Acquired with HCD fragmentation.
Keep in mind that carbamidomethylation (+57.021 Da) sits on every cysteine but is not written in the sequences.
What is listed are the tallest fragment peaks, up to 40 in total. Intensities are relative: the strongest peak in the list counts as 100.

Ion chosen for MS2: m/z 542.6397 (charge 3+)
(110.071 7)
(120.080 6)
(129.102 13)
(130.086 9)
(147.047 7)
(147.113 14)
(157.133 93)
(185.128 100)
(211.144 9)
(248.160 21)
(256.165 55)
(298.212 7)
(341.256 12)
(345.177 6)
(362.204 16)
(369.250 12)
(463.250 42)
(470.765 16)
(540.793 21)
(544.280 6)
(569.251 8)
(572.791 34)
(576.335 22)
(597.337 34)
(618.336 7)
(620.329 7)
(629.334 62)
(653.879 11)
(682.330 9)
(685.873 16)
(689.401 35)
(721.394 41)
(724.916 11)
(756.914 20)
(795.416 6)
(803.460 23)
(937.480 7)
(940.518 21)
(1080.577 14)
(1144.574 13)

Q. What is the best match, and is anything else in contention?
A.
1. LAAILGM(ox)HNLITNTK (99%)

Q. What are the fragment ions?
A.
110.071 imm. H
129.102 y1-H2O
130.086 y1-NH3
147.113 y1
157.133 a2
185.128 b2
248.160 y2
256.165 b3
298.212 int(AIL)
341.256 a4
345.177 y3-NH3
362.204 y3
369.250 b4
463.250 y4
470.765 y8^2
540.793 y10-CH4SO^2
544.280 y9^2
572.791 y10^2
576.335 y5
597.337 y11-CH4SO^2
620.329 y11-H2O^2
629.334 y11^2
653.879 y12-CH4SO^2
685.873 y12^2
721.394 y13^2
724.916 y14-CH4SO^2
756.914 y14^2
803.460 y7
940.518 y8
1080.577 y10-CH4SO
1144.574 y10